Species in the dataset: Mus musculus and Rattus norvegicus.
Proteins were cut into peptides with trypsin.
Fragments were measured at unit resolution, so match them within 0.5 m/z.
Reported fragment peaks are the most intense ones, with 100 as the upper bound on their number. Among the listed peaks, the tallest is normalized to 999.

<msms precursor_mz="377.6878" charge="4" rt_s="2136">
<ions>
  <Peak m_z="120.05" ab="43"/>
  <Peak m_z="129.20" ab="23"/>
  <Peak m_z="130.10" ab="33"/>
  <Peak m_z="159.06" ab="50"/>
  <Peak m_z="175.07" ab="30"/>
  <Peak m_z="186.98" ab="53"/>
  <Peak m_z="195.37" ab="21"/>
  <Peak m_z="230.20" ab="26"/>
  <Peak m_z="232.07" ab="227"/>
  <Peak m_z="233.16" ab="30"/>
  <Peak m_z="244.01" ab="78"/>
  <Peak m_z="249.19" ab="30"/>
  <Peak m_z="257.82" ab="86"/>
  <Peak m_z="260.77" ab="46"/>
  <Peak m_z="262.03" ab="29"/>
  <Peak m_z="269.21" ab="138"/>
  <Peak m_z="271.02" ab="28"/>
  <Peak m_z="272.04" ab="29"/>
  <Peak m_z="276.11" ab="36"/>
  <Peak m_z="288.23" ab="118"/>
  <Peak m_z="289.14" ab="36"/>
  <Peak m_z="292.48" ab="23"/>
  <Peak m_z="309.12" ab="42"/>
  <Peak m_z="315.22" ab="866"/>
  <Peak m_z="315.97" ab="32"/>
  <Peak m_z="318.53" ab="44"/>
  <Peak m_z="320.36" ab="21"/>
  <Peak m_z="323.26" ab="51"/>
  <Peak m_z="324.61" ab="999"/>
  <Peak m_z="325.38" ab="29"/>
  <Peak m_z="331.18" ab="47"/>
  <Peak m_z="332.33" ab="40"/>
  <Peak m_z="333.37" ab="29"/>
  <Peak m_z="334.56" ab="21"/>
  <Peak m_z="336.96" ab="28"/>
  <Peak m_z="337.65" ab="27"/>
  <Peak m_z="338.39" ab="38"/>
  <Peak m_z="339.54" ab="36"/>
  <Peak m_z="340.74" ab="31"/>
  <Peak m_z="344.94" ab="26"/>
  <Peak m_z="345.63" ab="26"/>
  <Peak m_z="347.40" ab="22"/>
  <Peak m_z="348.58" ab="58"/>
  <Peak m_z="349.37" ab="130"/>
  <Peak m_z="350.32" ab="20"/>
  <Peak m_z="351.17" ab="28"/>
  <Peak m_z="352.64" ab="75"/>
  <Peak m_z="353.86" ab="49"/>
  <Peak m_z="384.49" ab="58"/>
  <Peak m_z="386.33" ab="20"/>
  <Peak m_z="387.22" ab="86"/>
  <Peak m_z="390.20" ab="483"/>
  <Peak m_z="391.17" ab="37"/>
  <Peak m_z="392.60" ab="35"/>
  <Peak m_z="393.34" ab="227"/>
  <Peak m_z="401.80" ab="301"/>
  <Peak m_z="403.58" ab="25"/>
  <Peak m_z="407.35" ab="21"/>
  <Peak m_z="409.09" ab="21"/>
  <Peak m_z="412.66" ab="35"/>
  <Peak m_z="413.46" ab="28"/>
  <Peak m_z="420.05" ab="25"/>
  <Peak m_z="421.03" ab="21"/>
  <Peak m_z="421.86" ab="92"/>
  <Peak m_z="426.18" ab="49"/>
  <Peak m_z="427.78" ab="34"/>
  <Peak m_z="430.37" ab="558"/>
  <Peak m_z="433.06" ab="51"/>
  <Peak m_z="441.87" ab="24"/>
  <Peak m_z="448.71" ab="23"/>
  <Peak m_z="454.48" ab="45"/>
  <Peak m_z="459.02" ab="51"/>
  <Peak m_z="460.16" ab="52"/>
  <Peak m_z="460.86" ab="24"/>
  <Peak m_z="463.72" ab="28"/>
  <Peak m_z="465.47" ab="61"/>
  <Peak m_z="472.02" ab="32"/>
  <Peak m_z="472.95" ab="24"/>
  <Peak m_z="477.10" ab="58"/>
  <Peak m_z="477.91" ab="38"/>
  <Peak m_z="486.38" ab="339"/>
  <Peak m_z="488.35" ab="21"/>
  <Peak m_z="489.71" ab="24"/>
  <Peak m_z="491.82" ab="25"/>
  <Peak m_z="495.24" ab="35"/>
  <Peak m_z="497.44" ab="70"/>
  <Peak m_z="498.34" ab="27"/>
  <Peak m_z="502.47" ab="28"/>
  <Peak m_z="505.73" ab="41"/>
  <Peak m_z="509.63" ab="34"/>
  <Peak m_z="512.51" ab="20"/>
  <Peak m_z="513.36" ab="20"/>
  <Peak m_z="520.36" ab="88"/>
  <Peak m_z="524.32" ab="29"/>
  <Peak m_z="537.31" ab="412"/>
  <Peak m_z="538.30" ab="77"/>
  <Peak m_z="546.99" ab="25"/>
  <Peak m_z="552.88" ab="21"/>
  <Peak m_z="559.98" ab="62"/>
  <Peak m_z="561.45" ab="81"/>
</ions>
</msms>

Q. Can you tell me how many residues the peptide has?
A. 12 residues in total.

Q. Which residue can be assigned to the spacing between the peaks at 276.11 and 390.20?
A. It works out to 114.09, which fits asparagine (N) (residue mass 114.04).

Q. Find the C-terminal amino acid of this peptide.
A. Lysine, symbol K.

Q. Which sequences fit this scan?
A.
1) NRKDAEAWFNEK | fairly confident, 95%

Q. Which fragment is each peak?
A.
- b8+++, 324.61
- y3+, 390.20
- y4+, 537.31
- b8++, 486.38
- b7++, 393.34
- y4++, 269.21
- y4-NH3+, 520.36
- b4++, 257.82
- y4+ 13C, 538.30
- y3+ 13C, 391.17
- y2+, 276.11

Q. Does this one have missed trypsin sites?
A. Missed after R2 and K3; count 2.

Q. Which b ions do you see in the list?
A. b4, b7 and b8.

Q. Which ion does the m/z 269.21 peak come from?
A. The signal at m/z 269.21 corresponds to y4++, namely the last 4 residues (FNEK), charge 2+.

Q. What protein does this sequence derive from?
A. Keratin, type I cytoskeletal 10 (Krt10, Q6IFW6, Rattus norvegicus), residues 331 to 342 (not unique: other genes encoding it, 1).